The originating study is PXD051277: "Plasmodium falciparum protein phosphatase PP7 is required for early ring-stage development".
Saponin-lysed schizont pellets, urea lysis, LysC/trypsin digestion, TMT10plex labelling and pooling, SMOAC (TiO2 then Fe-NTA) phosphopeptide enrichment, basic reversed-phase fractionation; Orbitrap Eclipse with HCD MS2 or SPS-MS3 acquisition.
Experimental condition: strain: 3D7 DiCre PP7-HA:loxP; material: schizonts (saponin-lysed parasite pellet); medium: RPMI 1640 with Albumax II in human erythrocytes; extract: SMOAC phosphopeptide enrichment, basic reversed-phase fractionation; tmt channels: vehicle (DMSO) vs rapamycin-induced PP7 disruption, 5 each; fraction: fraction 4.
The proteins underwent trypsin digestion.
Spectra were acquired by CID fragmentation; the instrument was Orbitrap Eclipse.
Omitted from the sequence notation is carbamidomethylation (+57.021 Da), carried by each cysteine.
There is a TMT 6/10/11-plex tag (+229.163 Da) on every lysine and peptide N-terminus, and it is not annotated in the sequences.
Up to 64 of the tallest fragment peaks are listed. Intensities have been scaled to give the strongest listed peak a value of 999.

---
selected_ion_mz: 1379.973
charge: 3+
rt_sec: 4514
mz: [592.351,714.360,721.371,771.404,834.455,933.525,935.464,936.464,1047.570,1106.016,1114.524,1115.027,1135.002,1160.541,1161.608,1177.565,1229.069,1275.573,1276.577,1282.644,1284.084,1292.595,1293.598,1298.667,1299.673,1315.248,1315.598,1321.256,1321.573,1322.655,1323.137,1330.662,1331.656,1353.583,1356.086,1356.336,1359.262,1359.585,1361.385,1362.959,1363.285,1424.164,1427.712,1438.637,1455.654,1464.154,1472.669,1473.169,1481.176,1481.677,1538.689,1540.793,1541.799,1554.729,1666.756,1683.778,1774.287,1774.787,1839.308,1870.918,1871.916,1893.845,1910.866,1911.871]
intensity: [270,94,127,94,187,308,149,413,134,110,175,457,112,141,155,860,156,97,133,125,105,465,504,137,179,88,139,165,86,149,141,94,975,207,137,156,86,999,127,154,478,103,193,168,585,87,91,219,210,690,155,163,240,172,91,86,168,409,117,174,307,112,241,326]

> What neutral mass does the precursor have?
Computed: 4136.897 Da. Method: (m/z − 1.00728) × 3.

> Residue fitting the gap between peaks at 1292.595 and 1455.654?
Between the peaks lies a gap of 163.059, matching tyrosine (Y), for which the residue mass is 163.063.

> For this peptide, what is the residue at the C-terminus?
Lysine, symbol K.

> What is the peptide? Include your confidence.
TEFNLVNNHEINTDQNDNNQVYDNQNNDESK, firm, 99%

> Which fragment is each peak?
y3+ 592.351 | b10++ 714.360 | b4+ 721.371 | b5+ 834.455 | b6+ 933.525 | y6+ 935.464 | b7+ 1047.570 | b17-NH3++ 1106.016 | b17++ 1114.524 | b17++ M+1 1115.027 | y8-NH3+ 1160.541 | b8+ 1161.608 | y8+ 1177.565 | y9-NH3+ 1275.573 | y9-NH3+ M+1 1276.577 | b20-NH3++ 1284.084 | y9+ 1292.595 | y9+ M+1 1293.598 | b9+ 1298.667 | b9+ M+1 1299.673 | b10+ 1427.712 | y10-NH3+ 1438.637 | y10+ 1455.654 | b23-NH3++ 1472.669 | b23-NH3++ M+1 1473.169 | b23++ 1481.176 | b23++ M+1 1481.677 | b11+ 1540.793 | b11+ M+1 1541.799 | y11+ 1554.729 | b14+ 1870.918 | b14+ M+1 1871.916 | y14-NH3+ 1893.845 | y14+ 1910.866 | y14+ M+1 1911.871

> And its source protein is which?
Zinc finger protein, putative (PF3D7_1433400, Q8ILC9), residues 5184 to 5214.

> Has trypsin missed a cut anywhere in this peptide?
It has none.

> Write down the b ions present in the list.
b4, b5, b6, b7, b8, b9, b10, b11, b14, b17 and b23.